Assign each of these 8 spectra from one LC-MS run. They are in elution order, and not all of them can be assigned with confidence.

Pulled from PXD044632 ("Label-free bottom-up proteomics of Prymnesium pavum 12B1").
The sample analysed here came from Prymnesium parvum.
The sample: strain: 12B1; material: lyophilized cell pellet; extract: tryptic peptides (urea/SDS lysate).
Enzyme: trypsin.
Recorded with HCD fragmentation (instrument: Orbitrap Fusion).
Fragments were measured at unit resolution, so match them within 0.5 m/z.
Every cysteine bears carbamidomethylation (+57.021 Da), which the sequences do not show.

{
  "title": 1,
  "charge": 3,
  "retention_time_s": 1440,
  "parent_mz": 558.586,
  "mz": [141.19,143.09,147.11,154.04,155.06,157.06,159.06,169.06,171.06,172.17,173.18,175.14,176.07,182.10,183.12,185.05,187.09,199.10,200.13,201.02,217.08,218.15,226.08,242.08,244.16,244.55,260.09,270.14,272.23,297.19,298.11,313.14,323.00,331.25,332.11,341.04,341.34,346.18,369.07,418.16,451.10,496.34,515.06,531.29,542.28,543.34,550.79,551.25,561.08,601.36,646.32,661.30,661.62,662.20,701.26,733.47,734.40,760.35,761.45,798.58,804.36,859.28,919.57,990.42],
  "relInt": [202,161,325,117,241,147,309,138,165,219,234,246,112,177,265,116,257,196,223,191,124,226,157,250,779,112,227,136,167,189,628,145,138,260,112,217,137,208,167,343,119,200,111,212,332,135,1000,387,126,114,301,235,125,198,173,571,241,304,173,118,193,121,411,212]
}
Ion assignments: -
Sequence: none found
Precursor neutral mass: 1672.736 Da

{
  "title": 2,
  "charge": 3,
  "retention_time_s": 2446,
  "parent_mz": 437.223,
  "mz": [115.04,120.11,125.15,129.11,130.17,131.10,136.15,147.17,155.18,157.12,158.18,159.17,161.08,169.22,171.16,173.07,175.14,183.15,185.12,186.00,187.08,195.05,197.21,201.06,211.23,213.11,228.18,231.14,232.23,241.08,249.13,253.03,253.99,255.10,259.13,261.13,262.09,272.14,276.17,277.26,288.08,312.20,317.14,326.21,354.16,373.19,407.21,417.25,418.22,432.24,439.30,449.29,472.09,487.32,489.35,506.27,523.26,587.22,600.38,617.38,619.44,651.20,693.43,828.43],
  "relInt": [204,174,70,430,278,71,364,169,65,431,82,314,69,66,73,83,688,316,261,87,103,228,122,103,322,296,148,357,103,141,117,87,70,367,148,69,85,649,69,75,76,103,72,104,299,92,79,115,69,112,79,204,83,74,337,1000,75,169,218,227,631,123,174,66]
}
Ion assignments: -
Sequence: none found
Precursor neutral mass: 1308.647 Da

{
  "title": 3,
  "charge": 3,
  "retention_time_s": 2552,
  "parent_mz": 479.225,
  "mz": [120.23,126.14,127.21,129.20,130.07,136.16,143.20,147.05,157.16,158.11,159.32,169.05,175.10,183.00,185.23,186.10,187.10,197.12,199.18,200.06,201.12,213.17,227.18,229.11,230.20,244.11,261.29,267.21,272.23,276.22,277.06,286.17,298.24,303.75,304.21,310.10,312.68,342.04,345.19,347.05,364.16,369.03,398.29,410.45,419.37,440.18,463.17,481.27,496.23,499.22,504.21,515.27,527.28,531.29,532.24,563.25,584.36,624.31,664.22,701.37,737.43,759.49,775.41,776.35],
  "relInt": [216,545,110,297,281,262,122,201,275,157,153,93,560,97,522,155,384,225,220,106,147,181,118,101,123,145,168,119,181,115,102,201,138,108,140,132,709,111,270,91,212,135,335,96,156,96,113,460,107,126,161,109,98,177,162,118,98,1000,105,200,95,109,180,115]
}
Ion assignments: -
Sequence: no peptide assigned
Precursor neutral mass: 1434.653 Da

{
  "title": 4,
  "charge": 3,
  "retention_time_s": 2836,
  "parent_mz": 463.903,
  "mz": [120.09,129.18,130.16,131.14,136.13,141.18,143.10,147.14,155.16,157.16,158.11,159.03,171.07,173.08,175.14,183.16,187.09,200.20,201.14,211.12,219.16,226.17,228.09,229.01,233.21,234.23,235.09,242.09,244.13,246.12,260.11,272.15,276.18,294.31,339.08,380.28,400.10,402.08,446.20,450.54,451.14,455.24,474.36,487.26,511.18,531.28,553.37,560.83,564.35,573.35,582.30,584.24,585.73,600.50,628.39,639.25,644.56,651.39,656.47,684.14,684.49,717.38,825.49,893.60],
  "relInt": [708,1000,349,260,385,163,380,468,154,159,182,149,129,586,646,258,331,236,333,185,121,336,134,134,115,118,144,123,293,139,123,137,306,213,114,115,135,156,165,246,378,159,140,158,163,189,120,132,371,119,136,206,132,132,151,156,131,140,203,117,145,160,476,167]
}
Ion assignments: -
Sequence: no confident match
Precursor neutral mass: 1388.687 Da

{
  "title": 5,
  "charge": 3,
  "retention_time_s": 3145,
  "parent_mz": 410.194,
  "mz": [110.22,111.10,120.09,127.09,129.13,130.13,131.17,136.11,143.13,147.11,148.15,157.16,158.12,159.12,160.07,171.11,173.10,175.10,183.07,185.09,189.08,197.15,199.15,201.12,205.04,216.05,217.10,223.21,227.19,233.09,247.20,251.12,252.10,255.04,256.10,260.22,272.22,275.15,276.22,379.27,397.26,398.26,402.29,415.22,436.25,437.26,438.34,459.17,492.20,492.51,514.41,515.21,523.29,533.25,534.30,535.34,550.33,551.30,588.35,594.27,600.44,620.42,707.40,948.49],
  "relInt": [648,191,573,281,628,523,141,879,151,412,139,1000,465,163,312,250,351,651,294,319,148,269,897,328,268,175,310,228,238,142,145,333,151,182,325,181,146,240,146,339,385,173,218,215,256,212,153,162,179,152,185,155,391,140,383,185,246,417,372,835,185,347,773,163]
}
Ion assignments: -
Sequence: no confident match
Precursor neutral mass: 1227.560 Da

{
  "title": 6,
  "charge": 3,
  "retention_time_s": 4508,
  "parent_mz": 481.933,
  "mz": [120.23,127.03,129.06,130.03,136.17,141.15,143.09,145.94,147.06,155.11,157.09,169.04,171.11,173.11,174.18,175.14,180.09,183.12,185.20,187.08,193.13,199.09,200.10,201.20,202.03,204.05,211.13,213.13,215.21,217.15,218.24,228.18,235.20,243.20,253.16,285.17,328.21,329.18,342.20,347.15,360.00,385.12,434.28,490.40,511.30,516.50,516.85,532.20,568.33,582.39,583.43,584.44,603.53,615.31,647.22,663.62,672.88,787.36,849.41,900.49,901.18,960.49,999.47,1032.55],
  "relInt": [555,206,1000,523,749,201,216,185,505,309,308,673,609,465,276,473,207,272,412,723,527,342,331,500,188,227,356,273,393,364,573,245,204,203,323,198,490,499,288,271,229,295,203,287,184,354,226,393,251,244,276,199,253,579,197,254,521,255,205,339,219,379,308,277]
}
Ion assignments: -
Sequence: unassigned
Precursor neutral mass: 1442.777 Da

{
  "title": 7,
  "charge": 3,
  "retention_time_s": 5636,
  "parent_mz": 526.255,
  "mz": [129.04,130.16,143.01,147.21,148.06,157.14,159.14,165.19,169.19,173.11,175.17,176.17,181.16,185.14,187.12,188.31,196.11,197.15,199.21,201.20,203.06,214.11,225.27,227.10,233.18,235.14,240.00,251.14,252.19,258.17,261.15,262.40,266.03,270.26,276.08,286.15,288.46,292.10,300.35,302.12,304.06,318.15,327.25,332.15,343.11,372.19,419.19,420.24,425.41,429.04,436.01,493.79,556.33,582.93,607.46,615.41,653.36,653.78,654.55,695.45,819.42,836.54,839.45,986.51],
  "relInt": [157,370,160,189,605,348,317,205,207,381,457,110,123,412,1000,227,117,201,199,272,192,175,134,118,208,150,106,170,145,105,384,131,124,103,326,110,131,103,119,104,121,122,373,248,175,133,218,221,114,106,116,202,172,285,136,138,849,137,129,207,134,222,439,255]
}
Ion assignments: y1 +R (175.17); y3 +ML (419.19); y4 +H (556.33); y5 +P (653.36); y5++ (327.25); y7 +GE (839.45); y7++ (420.24); y8 +F (986.51); y8++ (493.79); b2 +DS (203.06); y1-H2O (157.14); y2-H2O (270.26); b2-H2O (185.14); b3-H2O (332.15)
Sequence: DSFQLFGEPHMLR
ID confidence: 0.99
Theoretical neutral mass: 1575.7504 Da; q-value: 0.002; Protein's organism: Prymnesium parvum; Precursor neutral mass: 1575.743 Da

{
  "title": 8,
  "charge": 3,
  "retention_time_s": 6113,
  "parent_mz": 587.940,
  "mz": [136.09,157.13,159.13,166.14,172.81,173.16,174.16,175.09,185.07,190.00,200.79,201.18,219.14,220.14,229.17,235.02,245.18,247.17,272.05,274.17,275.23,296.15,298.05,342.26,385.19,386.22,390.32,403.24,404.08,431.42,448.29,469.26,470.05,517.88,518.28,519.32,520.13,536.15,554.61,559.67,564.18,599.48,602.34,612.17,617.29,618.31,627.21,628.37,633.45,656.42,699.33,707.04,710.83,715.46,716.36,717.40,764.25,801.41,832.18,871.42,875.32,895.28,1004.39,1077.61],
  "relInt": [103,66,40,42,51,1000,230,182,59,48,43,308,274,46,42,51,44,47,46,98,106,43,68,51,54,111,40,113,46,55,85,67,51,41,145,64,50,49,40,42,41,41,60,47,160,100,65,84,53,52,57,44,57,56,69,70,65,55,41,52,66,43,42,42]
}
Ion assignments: -
Sequence: not identified
Precursor neutral mass: 1760.798 Da